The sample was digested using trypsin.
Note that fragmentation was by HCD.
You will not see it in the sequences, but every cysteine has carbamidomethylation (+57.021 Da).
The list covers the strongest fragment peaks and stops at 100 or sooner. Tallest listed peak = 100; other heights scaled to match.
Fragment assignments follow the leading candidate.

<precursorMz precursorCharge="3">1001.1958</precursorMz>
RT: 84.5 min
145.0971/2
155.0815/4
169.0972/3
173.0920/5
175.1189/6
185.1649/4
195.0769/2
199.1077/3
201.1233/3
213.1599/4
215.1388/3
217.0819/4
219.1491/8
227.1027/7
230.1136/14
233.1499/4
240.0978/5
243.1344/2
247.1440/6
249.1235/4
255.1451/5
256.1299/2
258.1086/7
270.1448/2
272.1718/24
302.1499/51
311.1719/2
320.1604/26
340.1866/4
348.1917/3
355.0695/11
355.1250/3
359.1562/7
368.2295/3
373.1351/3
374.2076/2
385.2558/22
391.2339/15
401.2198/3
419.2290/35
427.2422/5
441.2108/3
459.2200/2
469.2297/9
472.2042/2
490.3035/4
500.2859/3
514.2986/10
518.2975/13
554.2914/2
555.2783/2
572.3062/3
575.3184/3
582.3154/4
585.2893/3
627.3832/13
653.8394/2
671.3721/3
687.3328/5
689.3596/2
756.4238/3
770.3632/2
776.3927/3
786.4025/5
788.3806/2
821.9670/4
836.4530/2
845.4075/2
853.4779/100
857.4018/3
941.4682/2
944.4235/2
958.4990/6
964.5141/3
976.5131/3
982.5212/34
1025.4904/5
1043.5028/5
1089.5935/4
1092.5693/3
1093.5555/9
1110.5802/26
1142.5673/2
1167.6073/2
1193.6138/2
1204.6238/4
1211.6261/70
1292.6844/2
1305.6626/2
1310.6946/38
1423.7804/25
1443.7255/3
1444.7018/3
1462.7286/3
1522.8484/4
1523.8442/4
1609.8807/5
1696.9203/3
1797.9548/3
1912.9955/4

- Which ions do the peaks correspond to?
  a2: 145.0971
b2-H2O: 155.0815
b2: 173.0920
y1: 175.1189
int VL-CO: 185.1649
int EP-CO: 199.1077
int SL: 201.1233
int VL: 213.1599
int EI-CO: 215.1388
int DT: 217.0819
int FV-CO: 219.1491
int EP: 227.1027
int TQ: 230.1136
int QE-H2O: 240.0978
int EI: 243.1344
int FV: 247.1440
int TF: 249.1235
y2-NH3: 255.1451
int QE: 258.1086
y2: 272.1718
b3-H2O: 302.1499
b3: 320.1604
int PEI: 340.1866
int TFV: 348.1917
int TQE: 359.1562
y3-NH3: 368.2295
y3: 385.2558
a4: 391.2339
b4-H2O: 401.2198
b4: 419.2290
y7 2+: 427.2422
int EPEI: 469.2297
a5: 490.3035
b5-H2O: 500.2859
y4: 514.2986
b5: 518.2975
b6: 575.3184
int PEIEL: 582.3154
y5: 627.3832
b7: 689.3596
y6: 756.4238
b8: 776.3927
y7-NH3: 836.4530
b9-H2O: 845.4075
y7: 853.4779
b10-H2O: 958.4990
y8-H2O: 964.5141
b10: 976.5131
y8: 982.5212
b11: 1089.5935
y9-H2O: 1092.5693
y9-NH3: 1093.5555
y9: 1110.5802
y10-H2O: 1193.6138
b12: 1204.6238
y10: 1211.6261
y11-H2O: 1292.6844
b13: 1305.6626
y11: 1310.6946
y12: 1423.7804
y13: 1522.8484
y13 iso1: 1523.8442
y14: 1609.8807
y15: 1696.9203
y16: 1797.9548
y17: 1912.9955

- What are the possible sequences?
  ATFVVGNSSLLDTSSVLVTQEPEIELPR
Match probability: 0.99

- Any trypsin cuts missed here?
  No, none.

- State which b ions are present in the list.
  b2, b3, b4, b5, b6, b7, b8, b10, b11, b12 and b13.